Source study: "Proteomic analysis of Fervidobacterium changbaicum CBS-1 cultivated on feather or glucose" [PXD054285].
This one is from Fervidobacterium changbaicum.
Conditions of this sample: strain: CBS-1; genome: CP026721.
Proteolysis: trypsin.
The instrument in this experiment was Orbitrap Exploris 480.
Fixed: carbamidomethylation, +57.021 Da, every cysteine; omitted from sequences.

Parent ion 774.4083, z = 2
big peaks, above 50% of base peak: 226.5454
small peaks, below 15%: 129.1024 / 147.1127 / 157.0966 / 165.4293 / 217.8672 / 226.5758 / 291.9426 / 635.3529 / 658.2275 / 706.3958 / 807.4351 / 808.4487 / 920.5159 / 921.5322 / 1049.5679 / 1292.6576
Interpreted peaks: 635.3529 is y5, 706.3958 is y6, 807.4351 is y7, 920.5159 is y8, 1049.5679 is y9, 1292.6576 is y11, 157.0966 is b2, 129.1024 is a2
Candidate sequences:
  GVVNEELTAEIAFR, 0.99
Elemental formula: C68H110N18O23 | Mass error: +1.9 ppm | Matched intensity: 30% | Bond coverage: 7 of 13 | Order not shown by the fragments: G1-V2, N4-E5, E10-R14